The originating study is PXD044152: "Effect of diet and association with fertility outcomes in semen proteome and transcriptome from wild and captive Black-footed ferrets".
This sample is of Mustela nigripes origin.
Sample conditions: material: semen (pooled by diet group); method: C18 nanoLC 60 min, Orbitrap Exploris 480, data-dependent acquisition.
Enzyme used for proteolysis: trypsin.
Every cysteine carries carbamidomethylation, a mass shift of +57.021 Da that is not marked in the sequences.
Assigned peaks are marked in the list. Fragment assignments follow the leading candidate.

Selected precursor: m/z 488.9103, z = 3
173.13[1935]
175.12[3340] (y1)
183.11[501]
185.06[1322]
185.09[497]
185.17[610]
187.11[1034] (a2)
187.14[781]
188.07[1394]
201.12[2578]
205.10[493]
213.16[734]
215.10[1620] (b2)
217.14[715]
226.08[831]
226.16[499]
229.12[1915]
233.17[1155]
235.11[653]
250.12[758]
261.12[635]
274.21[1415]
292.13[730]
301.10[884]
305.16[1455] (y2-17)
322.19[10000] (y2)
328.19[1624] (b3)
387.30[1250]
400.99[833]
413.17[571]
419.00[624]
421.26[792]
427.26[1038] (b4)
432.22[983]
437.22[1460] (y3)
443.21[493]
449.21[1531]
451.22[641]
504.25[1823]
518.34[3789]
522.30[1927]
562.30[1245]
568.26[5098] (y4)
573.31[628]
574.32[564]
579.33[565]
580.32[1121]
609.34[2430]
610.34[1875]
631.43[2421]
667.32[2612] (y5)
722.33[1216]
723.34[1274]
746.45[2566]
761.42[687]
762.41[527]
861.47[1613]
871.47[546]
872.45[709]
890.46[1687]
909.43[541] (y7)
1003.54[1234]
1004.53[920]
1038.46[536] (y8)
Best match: VDIVENQVMDFR, probability 99%
Mods: none; Explained intensity: 34%; Cleavages seen: 9 of 11; Measured neutral mass: 1463.709 Da; Order not fixed by the main ion series: V1-D2, N6-Q7